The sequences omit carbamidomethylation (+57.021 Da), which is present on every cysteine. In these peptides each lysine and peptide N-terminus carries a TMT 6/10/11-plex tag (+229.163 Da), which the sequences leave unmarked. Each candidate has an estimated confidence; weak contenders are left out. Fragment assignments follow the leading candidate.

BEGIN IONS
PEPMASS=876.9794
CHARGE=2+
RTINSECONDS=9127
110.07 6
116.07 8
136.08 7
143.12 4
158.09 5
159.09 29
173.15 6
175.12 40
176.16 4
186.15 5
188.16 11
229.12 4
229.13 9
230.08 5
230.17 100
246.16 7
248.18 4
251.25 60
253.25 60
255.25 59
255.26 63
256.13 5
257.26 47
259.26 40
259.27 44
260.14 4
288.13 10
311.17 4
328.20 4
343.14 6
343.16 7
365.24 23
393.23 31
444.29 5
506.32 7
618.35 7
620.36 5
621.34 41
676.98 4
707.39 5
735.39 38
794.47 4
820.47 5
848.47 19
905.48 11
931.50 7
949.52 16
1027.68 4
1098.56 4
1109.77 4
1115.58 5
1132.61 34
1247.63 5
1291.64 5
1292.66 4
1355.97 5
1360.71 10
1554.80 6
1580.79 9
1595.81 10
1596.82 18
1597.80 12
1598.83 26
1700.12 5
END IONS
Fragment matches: 175.12: y1, 246.16: y2, 444.29: y4, 618.35: y6, 905.48: y8, 1132.61: y10, 1247.63: y11, 393.23: b1, 506.32: b2, 621.34: b3, 735.39: b4, 848.47: b5, 949.52: b6, 158.09: y1-NH3, 229.13: y2-NH3, 328.20: y3-NH3, 1115.58: y10-NH3, 931.50: b6-H2O, 365.24: a1, 820.47: a5, 343.16: LDN internal, 136.08: Imm-Y, 159.09: Imm-W, 230.17: whole tag
Ranking:
1) YLDNLTWSSVVAR: 99%
PTMs: only the fixed ones | Calculated monoisotopic mass: 1751.9409 Da | Matched intensity: 44% | Source protein: Histone deacetylase 11 (MGAL_10B059954, A0A8B6DMI9) | Location: 122-134 | Species: Mytilus galloprovincialis | Neutral mass: 1751.944 Da

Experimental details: The material is from Mytilus galloprovincialis. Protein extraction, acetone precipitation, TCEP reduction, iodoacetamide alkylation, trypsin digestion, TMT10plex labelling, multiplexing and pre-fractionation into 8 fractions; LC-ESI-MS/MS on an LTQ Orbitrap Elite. Conditions of this sample: material: oocytes; multiplexed conditions: seawater control, DMSO 1.5 M, ethylene glycol 1.5 M, each cryoprotectant with flash freezing or monitored slow freezing; fraction: 6. Digested with trypsin. Note that the instrument was LTQ Orbitrap Elite.